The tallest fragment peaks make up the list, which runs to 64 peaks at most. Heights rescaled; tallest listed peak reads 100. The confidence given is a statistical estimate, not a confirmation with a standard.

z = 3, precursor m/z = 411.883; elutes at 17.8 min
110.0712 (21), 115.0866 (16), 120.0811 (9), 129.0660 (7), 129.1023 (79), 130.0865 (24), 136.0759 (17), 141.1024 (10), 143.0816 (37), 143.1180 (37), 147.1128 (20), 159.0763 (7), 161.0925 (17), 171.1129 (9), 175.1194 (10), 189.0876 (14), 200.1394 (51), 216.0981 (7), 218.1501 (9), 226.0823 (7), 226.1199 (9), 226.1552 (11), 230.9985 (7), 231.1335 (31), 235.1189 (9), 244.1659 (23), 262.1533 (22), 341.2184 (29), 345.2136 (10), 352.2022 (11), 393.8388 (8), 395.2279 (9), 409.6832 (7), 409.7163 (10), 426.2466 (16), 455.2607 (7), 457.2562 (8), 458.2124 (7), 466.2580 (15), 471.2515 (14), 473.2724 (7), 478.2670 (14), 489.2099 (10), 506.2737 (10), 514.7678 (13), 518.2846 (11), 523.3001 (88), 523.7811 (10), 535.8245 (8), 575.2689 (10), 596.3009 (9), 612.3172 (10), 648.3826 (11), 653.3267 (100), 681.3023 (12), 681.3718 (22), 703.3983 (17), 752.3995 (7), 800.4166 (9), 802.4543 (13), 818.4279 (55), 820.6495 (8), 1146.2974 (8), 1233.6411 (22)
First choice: STNIDTEKTPK (confidence 0.99)
Molecular formula: C51H88N14O21; Bond coverage: 7 of 10; Protein: Solute carrier family 35 member F5 (SLC35F5, Q8WV83); Location: 180-190; Order taken from the database: S1-T2, T6-K8
Matched peaks: 147.1128 [y1]; 244.1659 [y2]; 345.2136 [y3]; 703.3983 [y6]; 352.2022 [y6²⁺]; 818.4279 [y7]; 409.7163 [y7²⁺]; 466.2580 [y8²⁺]; 189.0876 [b2]; 129.1023 [y1-H2O]; 130.0865 [y1-NH3]; 226.1552 [y2-H2O]; 800.4166 [y7-H2O]; 457.2562 [y8-H2O²⁺]; 514.7678 [y9-NH3²⁺]; 161.0925 [a2]

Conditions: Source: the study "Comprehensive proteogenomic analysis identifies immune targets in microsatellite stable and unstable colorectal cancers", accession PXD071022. Sampled organism(s): Homo sapiens. The sample: material: primary tumor tissue (colon); clinical group: colorectal adenocarcinoma; extract: HLA class I peptides (W6/32 immunoprecipitation). Measurement was carried out with no protease digestion. The spectra were recorded on Orbitrap Ascend.